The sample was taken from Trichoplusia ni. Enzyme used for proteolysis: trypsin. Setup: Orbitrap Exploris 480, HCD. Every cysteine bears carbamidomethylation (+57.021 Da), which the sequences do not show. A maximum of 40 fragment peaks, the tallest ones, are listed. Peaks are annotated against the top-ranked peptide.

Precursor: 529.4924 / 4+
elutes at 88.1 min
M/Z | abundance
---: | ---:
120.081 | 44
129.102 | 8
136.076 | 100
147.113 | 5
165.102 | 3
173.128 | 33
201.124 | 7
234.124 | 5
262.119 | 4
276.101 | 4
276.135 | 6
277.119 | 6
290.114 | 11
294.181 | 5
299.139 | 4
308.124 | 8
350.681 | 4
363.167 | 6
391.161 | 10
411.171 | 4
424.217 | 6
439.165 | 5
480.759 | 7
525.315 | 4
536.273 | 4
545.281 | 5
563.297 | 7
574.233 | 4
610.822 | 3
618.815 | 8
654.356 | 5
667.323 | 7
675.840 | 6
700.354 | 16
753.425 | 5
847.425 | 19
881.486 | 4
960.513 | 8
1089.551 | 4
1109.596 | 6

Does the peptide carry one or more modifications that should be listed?
No, none to report.

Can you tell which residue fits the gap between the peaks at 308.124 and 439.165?
Subtraction gives 131.041, which matches the residue mass of methionine (M) (131.040).

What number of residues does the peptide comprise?
Residue count: 16.

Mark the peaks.
y(1) +K = 147.113, y(4) +MRE = 563.297, y(5) +H = 700.354, y(5)^2 = 350.681, y(5)^3 = 234.124, y(6) +F = 847.425, y(6)^2 = 424.217, y(7) +I = 960.513, y(7)^2 = 480.759, y(8) +E = 1089.551, y(8)^2 = 545.281, y(9)^2 +F = 618.815, y(10)^2 +N = 675.840, b(3) +YSG = 308.124, b(4) +M = 439.165, y(1)-H2O = 129.102, y(8)-H2O^2 = 536.273, y(10)-NH3^2 = 667.323, b(3)-H2O = 290.114, a(4) = 411.171, internal-NF = 262.119, internal-SGM = 276.101, internal-FE = 277.119, internal-NFE = 391.161, imm F = 120.081, imm Y = 136.076

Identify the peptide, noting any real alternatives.
YSGMYYNFEIFHMREK
Reliability: confident, 99%
Lower-ranked matches: -

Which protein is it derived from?
Eukaryotic translation initiation factor 3 subunit B (LOC113494682, A0A7E5VL21), residues 422 to 437.

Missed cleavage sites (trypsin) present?
Cleavage was missed after R14, for a total of 1.

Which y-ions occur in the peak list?
y1, y4, y5, y6, y7, y8, y9 and y10.